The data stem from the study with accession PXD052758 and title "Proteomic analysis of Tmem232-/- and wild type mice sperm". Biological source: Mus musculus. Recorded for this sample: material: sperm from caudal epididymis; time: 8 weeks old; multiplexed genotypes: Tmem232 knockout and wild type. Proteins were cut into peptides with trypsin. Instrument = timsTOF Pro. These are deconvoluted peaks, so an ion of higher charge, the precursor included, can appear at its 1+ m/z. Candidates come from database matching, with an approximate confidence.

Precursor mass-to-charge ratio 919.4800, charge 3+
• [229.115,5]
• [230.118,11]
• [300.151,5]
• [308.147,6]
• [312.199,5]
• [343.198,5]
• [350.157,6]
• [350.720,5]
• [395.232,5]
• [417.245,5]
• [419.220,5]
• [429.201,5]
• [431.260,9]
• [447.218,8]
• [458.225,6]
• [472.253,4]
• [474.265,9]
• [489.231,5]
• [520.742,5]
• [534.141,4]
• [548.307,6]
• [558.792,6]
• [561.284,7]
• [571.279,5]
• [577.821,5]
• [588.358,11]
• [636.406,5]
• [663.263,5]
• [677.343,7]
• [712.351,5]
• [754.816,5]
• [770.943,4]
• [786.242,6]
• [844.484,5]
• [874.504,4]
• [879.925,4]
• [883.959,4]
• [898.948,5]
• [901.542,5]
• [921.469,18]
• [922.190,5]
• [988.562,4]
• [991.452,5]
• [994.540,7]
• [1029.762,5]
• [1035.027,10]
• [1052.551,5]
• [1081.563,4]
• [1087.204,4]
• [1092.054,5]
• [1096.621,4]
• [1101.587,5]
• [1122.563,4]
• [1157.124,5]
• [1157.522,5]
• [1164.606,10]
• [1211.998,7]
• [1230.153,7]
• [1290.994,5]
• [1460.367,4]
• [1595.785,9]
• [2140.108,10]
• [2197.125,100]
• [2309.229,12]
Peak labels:
229.115	b(2)
300.151	b(3)
350.720	y(7)^2
417.245	y(4)
447.218	b(4)
474.265	y(5)
1035.027	y(19)^2
2140.108	y(20)
2197.125	y(21)
Matches: {"VEAFLGAELC[Carbamidomethyl]QEAHSTILSILGQAAK": "90%"}
Modified residues: carbamidomethylation on C10
Matched intensity: 33%
Neutral mass: 2755.418 Da
Order taken from the database: V1-E2, E8-S19, Q23-K26